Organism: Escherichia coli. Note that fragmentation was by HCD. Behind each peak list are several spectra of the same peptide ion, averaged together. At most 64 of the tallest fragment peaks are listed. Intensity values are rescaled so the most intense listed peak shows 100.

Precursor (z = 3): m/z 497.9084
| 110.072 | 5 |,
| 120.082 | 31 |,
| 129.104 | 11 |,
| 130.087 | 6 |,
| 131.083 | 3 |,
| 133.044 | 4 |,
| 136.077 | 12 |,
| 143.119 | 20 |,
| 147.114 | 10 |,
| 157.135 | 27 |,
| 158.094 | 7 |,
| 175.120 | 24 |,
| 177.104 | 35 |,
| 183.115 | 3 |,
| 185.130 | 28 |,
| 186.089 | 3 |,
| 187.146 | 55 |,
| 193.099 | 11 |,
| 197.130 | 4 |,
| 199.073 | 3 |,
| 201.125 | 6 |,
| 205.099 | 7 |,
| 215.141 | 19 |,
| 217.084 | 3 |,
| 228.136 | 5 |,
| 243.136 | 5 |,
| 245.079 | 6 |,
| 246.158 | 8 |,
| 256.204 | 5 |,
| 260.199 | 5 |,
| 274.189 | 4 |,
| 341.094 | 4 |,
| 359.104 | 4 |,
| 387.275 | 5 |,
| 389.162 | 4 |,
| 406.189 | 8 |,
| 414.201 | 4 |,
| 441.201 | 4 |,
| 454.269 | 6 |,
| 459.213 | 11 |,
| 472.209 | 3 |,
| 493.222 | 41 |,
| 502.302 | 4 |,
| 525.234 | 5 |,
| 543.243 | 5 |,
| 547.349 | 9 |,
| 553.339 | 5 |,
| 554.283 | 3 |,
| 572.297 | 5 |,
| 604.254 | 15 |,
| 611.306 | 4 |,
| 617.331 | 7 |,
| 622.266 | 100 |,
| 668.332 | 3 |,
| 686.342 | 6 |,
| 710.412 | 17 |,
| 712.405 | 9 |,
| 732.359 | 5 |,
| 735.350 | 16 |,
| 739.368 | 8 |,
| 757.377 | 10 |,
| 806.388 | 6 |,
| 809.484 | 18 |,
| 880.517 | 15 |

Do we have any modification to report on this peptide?
Yes, specifically carbamidomethylation on C11.

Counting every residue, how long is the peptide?
Its length is 13 residues.

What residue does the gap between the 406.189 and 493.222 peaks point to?
The spacing of 87.033 matches serine (S), whose residue mass is 87.032.

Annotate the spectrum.
133.044 immonium C(cam)
157.135 int(AI-CO)
158.094 y1-NH3
175.120 y1
185.130 int(AI)
186.089 int(NA)
187.146 a2
197.130 b2-H2O
199.073 int(ES-H2O)
215.141 b2
217.084 int(ES)
228.136 int(LN)
243.136 int(IE)
245.079 int(ED)
246.158 y2
389.162 y3-NH3
406.189 y3
414.201 int(DLNA)
441.201 b4-H2O
459.213 b4
472.209 int(EDLN)
493.222 y4
554.283 b5-H2O
572.297 b5
604.254 y5-H2O
622.266 y5
668.332 b6-H2O
686.342 b6
735.350 y6
739.368 b7-H2O
757.377 b7
806.388 y7

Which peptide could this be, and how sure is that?
TIEDLNAIESC[+57.0215]AR, firm, 99%